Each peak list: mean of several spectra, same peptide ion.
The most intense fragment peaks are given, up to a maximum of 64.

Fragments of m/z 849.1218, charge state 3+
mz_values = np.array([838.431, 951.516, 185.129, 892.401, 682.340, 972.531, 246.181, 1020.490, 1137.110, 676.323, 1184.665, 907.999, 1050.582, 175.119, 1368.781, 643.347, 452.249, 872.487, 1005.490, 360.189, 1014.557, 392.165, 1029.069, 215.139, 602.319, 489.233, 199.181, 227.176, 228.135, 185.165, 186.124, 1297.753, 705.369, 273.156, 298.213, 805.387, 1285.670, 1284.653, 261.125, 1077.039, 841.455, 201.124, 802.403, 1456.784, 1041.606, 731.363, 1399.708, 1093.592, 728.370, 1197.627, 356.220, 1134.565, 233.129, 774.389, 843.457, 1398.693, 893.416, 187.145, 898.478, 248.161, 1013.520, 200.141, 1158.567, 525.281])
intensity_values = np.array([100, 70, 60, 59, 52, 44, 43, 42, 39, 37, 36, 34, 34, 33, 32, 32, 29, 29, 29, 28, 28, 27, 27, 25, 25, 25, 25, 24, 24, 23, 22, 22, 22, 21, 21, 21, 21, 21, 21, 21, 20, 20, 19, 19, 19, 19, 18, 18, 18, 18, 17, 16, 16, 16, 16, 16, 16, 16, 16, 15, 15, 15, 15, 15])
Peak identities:
246.181	y2
1041.606	y9
1184.665	y10
1297.753	y11
1368.781	y12
872.487	y15++
907.999	y16++
972.531	y17++
1029.069	y18++
1093.592	y19++
1137.110	y20++
273.156	b3
360.189	b4
489.233	b5
602.319	b6
731.363	b7
802.403	b8
843.457	parent-NH3+++
Rank 1: SGKSELEAFEVALE[Methyl]NVRPTVEVK, strong, 95%
PTMs: methylation on E14 | Elemental formula: C112H185N29O38 | Calculated mass: 2544.3435 Da | Explained intensity: 29% | Bonds covered: 11 of 22 | Source protein: Small ribosomal subunit protein uS7 (rpsG, P02359) | Taxon: Escherichia coli

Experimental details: The sample derives from Escherichia coli. Fragmentation technique: HCD.